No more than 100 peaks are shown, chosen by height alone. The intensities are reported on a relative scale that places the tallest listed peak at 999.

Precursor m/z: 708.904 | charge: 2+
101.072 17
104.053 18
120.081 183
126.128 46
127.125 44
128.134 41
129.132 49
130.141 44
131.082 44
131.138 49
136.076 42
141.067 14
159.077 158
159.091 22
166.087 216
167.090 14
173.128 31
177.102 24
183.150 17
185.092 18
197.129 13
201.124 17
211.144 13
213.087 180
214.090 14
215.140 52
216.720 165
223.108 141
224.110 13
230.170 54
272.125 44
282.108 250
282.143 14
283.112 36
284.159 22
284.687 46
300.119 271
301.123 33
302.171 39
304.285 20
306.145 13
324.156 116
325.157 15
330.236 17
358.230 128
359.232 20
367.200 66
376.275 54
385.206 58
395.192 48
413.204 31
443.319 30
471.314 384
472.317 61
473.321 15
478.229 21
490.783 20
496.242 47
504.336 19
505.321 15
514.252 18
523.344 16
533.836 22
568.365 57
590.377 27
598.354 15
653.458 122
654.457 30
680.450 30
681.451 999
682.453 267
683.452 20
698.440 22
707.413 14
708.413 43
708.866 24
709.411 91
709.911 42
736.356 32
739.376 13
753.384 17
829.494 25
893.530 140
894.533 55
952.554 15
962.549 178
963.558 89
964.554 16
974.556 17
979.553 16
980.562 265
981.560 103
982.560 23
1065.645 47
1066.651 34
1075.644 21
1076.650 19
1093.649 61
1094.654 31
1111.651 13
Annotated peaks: y1+ (166.087), y2+ (223.108), y3+ (324.156), y7+ (736.356), b1+ (358.230), b2+ (471.314), b3+ (568.365), b4+ (681.451), b6+ (893.530), b7+ (980.562), b8+ (1093.649), y3-H2O+ (306.145), b7-H2O+ (962.549), b8-H2O+ (1075.644), a1+ (330.236), a2+ (443.319), a4+ (653.458), internal TG-CO (131.082), internal TG-H2O (141.067), internal TG (159.077), internal SI-CO (173.128), internal LP-CO (183.150), internal PD-CO (185.092), internal IT-H2O (197.129), internal SI (201.124), internal LP (211.144), internal PD (213.087), internal IT (215.140), internal PDS-H2O (282.108), internal SIT-H2O (284.159), internal PDS (300.119), internal SIT (302.171), internal LPDS (413.204), internal PDSIT (514.252), Imm-Q (101.072), Imm-F (120.081), whole tag (230.170), reporter (126.128), reporter (127.125), reporter (128.134), reporter (129.132), reporter (130.141), reporter (131.138), y1+ isotope (167.090), internal PD isotope (214.090), y2+ isotope (224.110), internal PDS-H2O isotope (283.112), internal PDS isotope (301.123), y3+ isotope (325.157), b1+ isotope (359.232), b2+ isotope (472.317), b2+ 2nd isotope (473.321), a4+ isotope (654.457), b4+ isotope (682.453), b4+ 2nd isotope (683.452), b6+ isotope (894.533), b7-H2O+ isotope (963.558), b7-H2O+ 2nd isotope (964.554), b7+ isotope (981.560), b7+ 2nd isotope (982.560), b8-H2O+ isotope (1076.650), b8+ isotope (1094.654)
Peptide matches: {"(tmt)-QLPLPDSITGF": "very high"}
PTMs: a TMT 6/10/11-plex tag on the N-terminus | Explained intensity: 81% | Bonds covered: 9 of 10 | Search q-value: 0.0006 | Organism: Rattus norvegicus | Order not fixed by the main ion series: P5-D6

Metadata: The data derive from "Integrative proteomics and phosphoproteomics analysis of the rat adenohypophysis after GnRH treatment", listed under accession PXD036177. Material from Rattus norvegicus was analysed. Enzyme: trypsin. Which instrument and fragmentation? Q Exactive HF and HCD.